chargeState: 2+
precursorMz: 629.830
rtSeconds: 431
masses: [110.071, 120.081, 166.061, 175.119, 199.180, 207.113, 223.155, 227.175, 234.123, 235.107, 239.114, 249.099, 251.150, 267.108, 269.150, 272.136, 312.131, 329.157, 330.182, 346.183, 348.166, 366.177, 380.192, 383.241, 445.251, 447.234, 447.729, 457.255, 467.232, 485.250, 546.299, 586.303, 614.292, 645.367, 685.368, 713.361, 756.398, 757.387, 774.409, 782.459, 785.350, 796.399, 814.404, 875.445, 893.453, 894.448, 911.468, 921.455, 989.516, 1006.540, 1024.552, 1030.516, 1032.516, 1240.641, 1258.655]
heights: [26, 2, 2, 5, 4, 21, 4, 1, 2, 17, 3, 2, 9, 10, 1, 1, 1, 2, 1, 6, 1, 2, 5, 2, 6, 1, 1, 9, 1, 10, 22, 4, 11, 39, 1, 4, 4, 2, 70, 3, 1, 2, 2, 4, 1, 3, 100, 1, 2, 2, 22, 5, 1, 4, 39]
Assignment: SFLHEVTVGNR (99%)
Mods: none | Chemical formula: C55H87N17O17 | Monoisotopic mass: 1257.6466 Da | Matched intensity: 92% | Backbone bonds with an ion: 8 of 10 | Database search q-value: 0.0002 | Neutral mass: 1257.645 Da | Stretches of unproven order: S1-F2, G9-N10
Ions assigned: 110.071 H immonium, 120.081 F immonium, 175.119 y1, 207.113 a2, 223.155 internal LH-CO, 235.107 b2, 239.114 internal HE-CO, 249.099 internal HE-H2O, 251.150 internal LH, 267.108 internal HE, 272.136 y2-NH3, 329.157 y3-NH3, 330.182 b3-H2O, 346.183 y3, 348.166 internal HEV-H2O, 366.177 internal HEV, 380.192 internal LHE, 445.251 y4, 447.234 y8-H2O^2, 447.729 y8-NH3^2, 457.255 a4, 485.250 b4, 546.299 y5, 614.292 b5, 645.367 y6, 685.368 a6, 713.361 b6, 756.398 y7-H2O, 757.387 y7-NH3, 774.409 y7, 796.399 b7-H2O, 814.404 b7, 893.453 y8-H2O, 894.448 y8-NH3, 911.468 y8, 1006.540 y9-H2O, 1024.552 y9, 1258.655 precursor

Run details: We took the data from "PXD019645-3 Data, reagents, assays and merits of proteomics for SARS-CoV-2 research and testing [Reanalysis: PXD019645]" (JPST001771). The sample: material: cells. Proteolysis was carried out with trypsin. Recorded on Orbitrap Fusion Lumos.